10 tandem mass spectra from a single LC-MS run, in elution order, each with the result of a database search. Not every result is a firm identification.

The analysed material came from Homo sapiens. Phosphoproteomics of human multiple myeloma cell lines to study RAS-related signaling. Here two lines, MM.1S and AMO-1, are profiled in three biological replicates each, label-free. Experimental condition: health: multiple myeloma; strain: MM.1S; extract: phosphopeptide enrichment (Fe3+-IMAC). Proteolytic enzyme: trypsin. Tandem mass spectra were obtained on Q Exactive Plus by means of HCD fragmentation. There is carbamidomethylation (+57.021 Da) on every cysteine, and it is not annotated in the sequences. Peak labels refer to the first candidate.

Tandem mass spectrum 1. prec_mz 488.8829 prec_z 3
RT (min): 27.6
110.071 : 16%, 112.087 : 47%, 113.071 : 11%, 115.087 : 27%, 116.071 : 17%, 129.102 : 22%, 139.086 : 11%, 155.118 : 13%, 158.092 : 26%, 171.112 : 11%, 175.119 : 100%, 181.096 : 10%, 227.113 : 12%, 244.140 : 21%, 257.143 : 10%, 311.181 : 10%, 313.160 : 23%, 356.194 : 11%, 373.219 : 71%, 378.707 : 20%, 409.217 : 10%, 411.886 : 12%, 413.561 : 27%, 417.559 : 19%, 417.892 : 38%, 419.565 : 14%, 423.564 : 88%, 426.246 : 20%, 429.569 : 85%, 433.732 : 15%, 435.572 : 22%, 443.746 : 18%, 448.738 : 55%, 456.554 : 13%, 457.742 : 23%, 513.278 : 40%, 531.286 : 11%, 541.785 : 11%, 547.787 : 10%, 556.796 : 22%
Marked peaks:
112.087 → Imm-R-NH3
158.092 → y1-NH3
175.119 → y1
227.113 → b2-NH3
244.140 → b2
257.143 → b5-H3PO4++
313.160 → b3-H3PO4
356.194 → y3-NH3
373.219 → y3
378.707 → b7-H3PO4++
426.246 → b4-H3PO4
513.278 → b5-H3PO4
Peptide call: RSS[+79.9663]LSSRGT[+79.9663]PTR, 0.55; else RSSLSS[+79.9663]RGT[+79.9663]PTR, 0.15; else RS[+79.9663]SLSSRGT[+79.9663]PTR, 0.10; else RSSLS[+79.9663]SRGT[+79.9663]PTR, 0.05; else other, 0.15

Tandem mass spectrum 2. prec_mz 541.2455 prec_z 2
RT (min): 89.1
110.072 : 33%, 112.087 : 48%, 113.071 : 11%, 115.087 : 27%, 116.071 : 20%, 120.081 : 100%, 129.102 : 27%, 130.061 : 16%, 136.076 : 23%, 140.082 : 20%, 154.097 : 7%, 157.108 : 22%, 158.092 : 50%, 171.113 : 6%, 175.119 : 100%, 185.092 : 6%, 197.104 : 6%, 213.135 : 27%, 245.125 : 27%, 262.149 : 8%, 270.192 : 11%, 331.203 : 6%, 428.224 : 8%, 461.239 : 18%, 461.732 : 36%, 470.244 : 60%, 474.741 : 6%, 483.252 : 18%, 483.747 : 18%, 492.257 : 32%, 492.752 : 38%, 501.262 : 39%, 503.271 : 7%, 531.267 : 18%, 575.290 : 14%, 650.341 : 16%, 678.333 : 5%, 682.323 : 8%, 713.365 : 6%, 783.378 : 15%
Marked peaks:
112.087 → Imm-R-NH3
120.081 → Imm-F
157.108 → y1-H2O
158.092 → y1-NH3
175.119 → y1
245.125 → y2-NH3
262.149 → y2
331.203 → a3
428.224 → b4-H3PO4
492.257 → p-H3PO4++
575.290 → b5-H3PO4
Peptide call: RTTS[+79.9663]FFSR, 0.65; else RTT[+79.9663]SFFSR, 0.20; else RT[+79.9663]TSFFSR, 0.15

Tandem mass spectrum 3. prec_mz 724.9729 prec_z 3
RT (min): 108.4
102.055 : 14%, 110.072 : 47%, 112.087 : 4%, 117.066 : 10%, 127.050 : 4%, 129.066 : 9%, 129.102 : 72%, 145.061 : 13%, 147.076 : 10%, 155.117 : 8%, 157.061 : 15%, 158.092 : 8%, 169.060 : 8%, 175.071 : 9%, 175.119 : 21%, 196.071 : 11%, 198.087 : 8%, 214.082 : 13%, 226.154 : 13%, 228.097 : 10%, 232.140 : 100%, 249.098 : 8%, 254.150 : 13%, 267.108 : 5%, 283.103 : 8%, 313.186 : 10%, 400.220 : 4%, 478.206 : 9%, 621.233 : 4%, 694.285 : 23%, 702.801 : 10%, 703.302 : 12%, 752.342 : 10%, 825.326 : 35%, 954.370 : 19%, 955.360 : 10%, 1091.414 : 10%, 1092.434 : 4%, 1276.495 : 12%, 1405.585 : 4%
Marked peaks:
102.055 → Imm-E
110.072 → Imm-H
112.087 → Imm-R-NH3
117.066 → a2
127.050 → b2-H2O
145.061 → b2
158.092 → y1-NH3
175.119 → y1
214.082 → b3-H3PO4
232.140 → y2
249.098 → internal HE-H2O
267.108 → internal HE
400.220 → b9-H3PO4++
478.206 → y4
694.285 → y6
702.801 → y12++
703.302 → y12++ 13C
752.342 → y13++
825.326 → y7
954.370 → y8
1091.414 → y9
1276.495 → y11
Peptide call: GSS[+79.9663]SASIVKGQHEMSEMDGR, 0.40; else GSSSAS[+79.9663]IVKGQHEMSEMDGR, 0.30; else GSSS[+79.9663]ASIVKGQHEMSEMDGR, 0.15; else GS[+79.9663]SSASIVKGQHEMSEMDGR, 0.10

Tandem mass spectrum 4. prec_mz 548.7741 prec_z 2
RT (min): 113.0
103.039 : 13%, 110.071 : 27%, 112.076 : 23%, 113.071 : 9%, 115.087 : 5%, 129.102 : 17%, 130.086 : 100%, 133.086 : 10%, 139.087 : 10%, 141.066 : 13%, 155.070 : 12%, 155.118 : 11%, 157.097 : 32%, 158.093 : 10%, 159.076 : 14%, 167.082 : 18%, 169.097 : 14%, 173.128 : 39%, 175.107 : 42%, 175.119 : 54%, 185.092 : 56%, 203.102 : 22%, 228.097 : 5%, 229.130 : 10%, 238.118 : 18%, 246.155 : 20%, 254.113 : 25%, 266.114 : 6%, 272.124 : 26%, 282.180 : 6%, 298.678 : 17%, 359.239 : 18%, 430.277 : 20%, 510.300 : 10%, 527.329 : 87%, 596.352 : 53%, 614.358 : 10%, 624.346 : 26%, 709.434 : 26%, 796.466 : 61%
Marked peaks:
158.093 → y1-NH3
169.097 → internal PA
175.107 → a2
175.119 → y1
185.092 → b2-H2O
203.102 → b2
229.130 → y2-NH3
246.155 → y2
272.124 → b3-H2O
282.180 → internal PAL
298.678 → y6-H3PO4++
359.239 → y3
430.277 → y4
510.300 → y5-NH3
527.329 → y5
596.352 → y6-H3PO4
709.434 → y7-H3PO4
796.466 → y8-H3PO4
Peptide call: TTSIS[+79.9663]PALAR, 0.99

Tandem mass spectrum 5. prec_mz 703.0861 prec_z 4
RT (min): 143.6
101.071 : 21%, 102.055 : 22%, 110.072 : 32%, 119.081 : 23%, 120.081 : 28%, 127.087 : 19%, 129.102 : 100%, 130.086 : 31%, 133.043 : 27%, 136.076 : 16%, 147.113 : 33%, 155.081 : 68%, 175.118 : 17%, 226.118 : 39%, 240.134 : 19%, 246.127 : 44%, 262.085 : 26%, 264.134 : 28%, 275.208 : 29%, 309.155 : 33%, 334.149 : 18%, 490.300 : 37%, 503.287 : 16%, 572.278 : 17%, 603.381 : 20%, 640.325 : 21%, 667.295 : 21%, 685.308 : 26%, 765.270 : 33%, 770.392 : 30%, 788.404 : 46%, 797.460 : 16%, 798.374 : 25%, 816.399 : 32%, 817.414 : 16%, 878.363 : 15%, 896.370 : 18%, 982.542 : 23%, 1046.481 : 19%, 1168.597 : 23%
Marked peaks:
101.071 → Imm-Q
102.055 → a1
110.072 → Imm-H
120.081 → Imm-F
129.102 → y1-H2O
130.086 → y1-NH3
133.043 → Imm-C(cam)
147.113 → y1
226.118 → internal PGA
275.208 → y2
490.300 → y4
603.381 → y5
640.325 → y12-NH3++
797.460 → y7
816.399 → b8-H3PO4
896.370 → b8-H2O
982.542 → y9
1168.597 → y11
Peptide call: EGS[+79.9663]GRFSLPGATCLQGEGQGHLSQKK, 0.45; else EGSGRFS[+79.9663]LPGATCLQGEGQGHLSQKK, 0.40

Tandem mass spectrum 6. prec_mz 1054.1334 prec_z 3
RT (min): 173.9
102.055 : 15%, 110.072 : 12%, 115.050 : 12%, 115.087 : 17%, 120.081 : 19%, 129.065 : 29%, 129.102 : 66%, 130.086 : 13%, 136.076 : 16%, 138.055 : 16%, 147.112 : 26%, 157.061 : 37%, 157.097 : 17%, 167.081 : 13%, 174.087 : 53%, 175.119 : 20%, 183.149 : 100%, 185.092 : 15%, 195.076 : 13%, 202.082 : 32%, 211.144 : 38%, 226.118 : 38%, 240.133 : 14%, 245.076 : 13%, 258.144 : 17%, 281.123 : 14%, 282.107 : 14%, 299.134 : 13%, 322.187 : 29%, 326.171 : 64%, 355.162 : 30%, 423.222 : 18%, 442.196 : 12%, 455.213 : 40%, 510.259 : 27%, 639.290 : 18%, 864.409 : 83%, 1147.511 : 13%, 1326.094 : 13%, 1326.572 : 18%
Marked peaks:
102.055 → Imm-E
120.081 → Imm-F
129.102 → y1-H2O
130.086 → y1-NH3
147.112 → y1
174.087 → a2
202.082 → b2
258.144 → y2-H2O
281.123 → b3-H2O
282.107 → b3-NH3
299.134 → b3
326.171 → internal PLD
355.162 → internal PQE
423.222 → y3
442.196 → internal PQES
455.213 → internal PLDE
510.259 → y4
639.290 → y5
864.409 → y7
1147.511 → y20-H3PO4++
Peptide call: NSPLDELEEGEIRSDSETS[+79.9663]KPQESFEK, 0.25; else NSPLDELEEGEIRSDS[+79.9663]ETSKPQESFEK, 0.25; else NSPLDELEEGEIRS[+79.9663]DSETSKPQESFEK, 0.25; else NSPLDELEEGEIRSDSET[+79.9663]SKPQESFEK, 0.15

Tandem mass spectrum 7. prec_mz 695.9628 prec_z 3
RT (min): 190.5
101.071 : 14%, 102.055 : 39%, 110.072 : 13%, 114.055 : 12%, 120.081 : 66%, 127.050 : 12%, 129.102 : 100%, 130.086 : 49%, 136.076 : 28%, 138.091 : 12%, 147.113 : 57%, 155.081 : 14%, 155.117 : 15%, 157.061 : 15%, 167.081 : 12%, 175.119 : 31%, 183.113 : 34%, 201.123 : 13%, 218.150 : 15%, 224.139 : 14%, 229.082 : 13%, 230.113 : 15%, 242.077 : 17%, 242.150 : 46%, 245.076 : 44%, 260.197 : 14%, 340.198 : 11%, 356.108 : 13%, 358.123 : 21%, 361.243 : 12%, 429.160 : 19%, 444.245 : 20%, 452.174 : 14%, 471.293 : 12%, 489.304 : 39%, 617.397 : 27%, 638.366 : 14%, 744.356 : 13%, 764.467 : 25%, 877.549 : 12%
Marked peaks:
102.055 → Imm-E
120.081 → Imm-F
129.102 → y1-H2O
130.086 → y1-NH3
147.113 → y1
157.061 → b2-H3PO4
230.113 → internal GAT
260.197 → y2
361.243 → y3
471.293 → y5-H2O
489.304 → y5
617.397 → y6
764.467 → y7
877.549 → y8
Peptide call: SS[+79.9663]LS[+79.9663]GDEEDELFKGATLK, 0.55; else S[+79.9663]SLS[+79.9663]GDEEDELFKGATLK, 0.30; else other, 0.15

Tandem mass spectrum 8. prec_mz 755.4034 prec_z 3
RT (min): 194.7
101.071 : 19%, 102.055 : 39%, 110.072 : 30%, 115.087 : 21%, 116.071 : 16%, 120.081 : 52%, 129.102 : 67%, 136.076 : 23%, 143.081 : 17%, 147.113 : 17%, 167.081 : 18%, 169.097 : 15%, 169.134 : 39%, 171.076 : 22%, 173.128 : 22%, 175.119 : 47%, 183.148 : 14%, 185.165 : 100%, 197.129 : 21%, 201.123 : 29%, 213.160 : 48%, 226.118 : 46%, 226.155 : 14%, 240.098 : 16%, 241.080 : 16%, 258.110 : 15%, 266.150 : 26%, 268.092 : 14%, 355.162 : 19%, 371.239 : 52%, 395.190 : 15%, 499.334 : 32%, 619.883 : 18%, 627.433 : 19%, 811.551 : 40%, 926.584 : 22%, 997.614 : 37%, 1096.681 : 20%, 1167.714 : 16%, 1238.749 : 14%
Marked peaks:
102.055 → Imm-E
115.087 → internal AA-CO
143.081 → internal AA
169.134 → internal PV-CO
173.128 → internal LS-CO
175.119 → y1
185.165 → a2
197.129 → internal PV
201.123 → internal LS
213.160 → b2
226.155 → internal KP
258.110 → internal ADA
371.239 → y3
499.334 → y4
619.883 → y12++
627.433 → y5
811.551 → y7
926.584 → y8
997.614 → y9
1096.681 → y10
1167.714 → y11
1238.749 → y12
Peptide call: VLSTS[+79.9663]TDLEAAVADALKKPVR, 0.30; else VLS[+79.9663]TSTDLEAAVADALKKPVR, 0.30; else VLST[+79.9663]STDLEAAVADALKKPVR, 0.25; else VLSTST[+79.9663]DLEAAVADALKKPVR, 0.10

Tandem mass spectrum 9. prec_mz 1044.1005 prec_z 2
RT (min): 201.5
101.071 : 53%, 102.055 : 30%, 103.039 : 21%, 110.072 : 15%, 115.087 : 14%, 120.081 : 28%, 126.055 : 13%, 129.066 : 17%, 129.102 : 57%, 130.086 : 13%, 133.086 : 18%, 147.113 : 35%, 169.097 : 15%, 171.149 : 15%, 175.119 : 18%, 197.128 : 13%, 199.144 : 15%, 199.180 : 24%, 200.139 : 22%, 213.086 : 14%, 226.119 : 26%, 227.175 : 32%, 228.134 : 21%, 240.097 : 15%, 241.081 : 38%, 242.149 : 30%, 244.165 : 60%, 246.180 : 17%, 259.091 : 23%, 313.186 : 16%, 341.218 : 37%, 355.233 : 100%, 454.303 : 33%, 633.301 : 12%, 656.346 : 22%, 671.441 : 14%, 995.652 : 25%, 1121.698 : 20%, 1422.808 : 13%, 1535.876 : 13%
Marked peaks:
101.071 → Imm-Q
102.055 → Imm-E
129.102 → y1-H2O
130.086 → y1-NH3
147.113 → y1
199.180 → a2
227.175 → b2
246.180 → y2
313.186 → internal LAQ
341.218 → internal LQV
355.233 → b3
454.303 → b4
671.441 → y6
995.652 → y9
1121.698 → y11-H3PO4
1422.808 → y14-H3PO4
Peptide call: ILQVLTEAGS[+79.9663]PVKLAQLVK, 0.98

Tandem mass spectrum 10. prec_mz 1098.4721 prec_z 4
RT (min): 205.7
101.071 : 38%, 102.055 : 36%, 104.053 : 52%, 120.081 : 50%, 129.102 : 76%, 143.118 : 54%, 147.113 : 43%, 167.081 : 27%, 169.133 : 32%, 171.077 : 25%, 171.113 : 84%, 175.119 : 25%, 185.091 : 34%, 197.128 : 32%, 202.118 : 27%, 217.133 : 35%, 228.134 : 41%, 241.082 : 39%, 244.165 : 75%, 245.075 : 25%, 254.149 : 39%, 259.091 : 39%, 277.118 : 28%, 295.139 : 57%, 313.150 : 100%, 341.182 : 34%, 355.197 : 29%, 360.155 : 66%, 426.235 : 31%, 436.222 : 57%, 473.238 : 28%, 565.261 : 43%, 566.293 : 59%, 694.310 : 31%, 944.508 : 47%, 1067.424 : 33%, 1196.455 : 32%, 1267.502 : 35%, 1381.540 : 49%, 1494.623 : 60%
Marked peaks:
101.071 → Imm-Q
102.055 → Imm-E
104.053 → Imm-M
129.102 → y1-H2O
143.118 → a2
147.113 → y1
171.113 → b2
295.139 → internal PSQ-H2O
313.150 → internal PSQ
341.182 → b4-H2O
426.235 → internal LPSQ
436.222 → y4
565.261 → y5
694.310 → y6
1067.424 → y9
1196.455 → y10
1267.502 → y11
1381.540 → y12
1494.623 → y13
Peptide call: VASTMTDGANT[+79.9663]MIEHDDTLPSQLGTMVINAEDEEEEGTMK, 0.20; else VAS[+79.9663]TMTDGANTMIEHDDTLPSQLGTMVINAEDEEEEGTMK, 0.15; else VASTMTDGANTMIEHDDTLPS[+79.9663]QLGTMVINAEDEEEEGTMK, 0.15; else VAST[+79.9663]MTDGANTMIEHDDTLPSQLGTMVINAEDEEEEGTMK, 0.10; else other, 0.40